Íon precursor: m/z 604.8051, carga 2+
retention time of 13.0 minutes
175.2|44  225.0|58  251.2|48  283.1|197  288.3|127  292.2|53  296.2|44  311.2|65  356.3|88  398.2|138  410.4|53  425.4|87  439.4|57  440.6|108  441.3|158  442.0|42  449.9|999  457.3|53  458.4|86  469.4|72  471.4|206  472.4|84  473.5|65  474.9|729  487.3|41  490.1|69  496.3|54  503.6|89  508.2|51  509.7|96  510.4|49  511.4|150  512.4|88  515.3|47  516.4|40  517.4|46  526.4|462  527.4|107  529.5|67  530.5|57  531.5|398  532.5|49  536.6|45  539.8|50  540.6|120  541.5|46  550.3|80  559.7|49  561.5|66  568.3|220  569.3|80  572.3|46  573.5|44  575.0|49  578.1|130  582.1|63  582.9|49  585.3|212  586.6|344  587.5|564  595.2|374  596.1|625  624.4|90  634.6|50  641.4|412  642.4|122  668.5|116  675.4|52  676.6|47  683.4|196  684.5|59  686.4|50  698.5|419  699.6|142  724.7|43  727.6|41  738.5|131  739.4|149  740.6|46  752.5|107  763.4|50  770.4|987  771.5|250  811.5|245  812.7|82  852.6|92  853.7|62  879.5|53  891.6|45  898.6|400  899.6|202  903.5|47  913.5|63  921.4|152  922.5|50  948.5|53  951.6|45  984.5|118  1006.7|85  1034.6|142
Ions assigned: y1 at 175.2, y2 at 288.3, y3 at 425.4, y4 at 526.4, y5 at 641.4, y6 at 770.4, y7 at 898.6, y7²⁺ at 449.9, y8²⁺ at 531.5, b2 at 311.2, b3 at 439.4, b4 at 568.3, b5 at 683.4, b7 at 921.4, b8 at 1034.6, y5-NH3 at 624.4, y6-H2O at 752.5, b4-H2O at 550.3, b7-H2O at 903.5, a2 at 283.1, parent-H2O²⁺ at 596.1, y4 M+1 at 527.4, b4 M+1 at 569.3, y5 M+1 at 642.4, b5 M+1 at 684.5, y6 M+1 at 771.5, y7 M+1 at 899.6, b7 M+1 at 922.5
Leading candidate: FYKEDTHIR
Certainty: almost certain, 99%
Lower-ranked matches: nothing close
Mods: none; Chemical formula: C55H81N15O16; Theoretical neutral mass: 1207.5986 Da; Intensity explained: 47%; Backbone bonds with an ion: 8 of 8; Protein match: LexA repressor (lexA, P31080); Position in protein: 167-175; Species: Bacillus subtilis

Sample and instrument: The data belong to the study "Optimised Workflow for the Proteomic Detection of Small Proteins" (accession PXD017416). The biological source of the sample is Bacillus subtilis subsp. subtilis str. 168. Protease used: trypsin. Fragmentation was carried out by CID. The fragment scans are low resolution (about ±0.5 m/z).